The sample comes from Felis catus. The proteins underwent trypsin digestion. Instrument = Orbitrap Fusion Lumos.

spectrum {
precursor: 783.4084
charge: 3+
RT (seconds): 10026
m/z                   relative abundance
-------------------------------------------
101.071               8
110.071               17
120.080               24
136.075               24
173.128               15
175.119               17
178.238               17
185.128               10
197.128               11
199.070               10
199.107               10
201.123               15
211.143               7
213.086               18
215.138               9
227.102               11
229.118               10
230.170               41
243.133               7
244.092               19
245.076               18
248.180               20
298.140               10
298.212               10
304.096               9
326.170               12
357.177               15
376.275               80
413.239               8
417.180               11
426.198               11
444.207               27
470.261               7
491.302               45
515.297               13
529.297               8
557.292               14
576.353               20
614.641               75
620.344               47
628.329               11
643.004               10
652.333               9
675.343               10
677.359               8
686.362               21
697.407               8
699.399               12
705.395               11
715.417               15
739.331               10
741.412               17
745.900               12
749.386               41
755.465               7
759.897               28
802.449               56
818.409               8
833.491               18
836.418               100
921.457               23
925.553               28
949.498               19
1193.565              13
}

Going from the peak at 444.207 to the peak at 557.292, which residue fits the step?
Between the peaks lies a gap of 113.085, matching leucine or isoleucine (L/I), for which the residue mass is 113.084.

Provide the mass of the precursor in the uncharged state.
Take the m/z, subtract 1.00728, multiply what remains by 3, and you get 2347.203 Da.

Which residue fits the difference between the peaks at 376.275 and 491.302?
That is a gap of 115.027, so it matches aspartate (D) (residue mass 115.027).

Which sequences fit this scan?
* SLQDIIAILGMDELSEEDK(+229.16): secure, 98%

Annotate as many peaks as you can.
376.275	y1
491.302	y2
620.344	y3
749.386	y4
836.418	y5
949.498	y6
1193.565	y8
201.123	b2
444.207	b4
557.292	b5
741.412	b7
818.409	y5-H2O
426.198	b4-H2O
173.128	a2
529.297	a5
298.212	int(IIA)
304.096	int(GMD)
357.177	int(LQD)
413.239	int(DIIA)
417.180	int(LGMD)
470.261	int(LQDI)
101.071	imm(Q)
230.170	intact tag

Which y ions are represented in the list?
y1, y2, y3, y4, y5, y6 and y8.

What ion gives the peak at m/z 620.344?
Peak m/z 620.344 -> y3: the last 3 residues (EDK), charge 1+.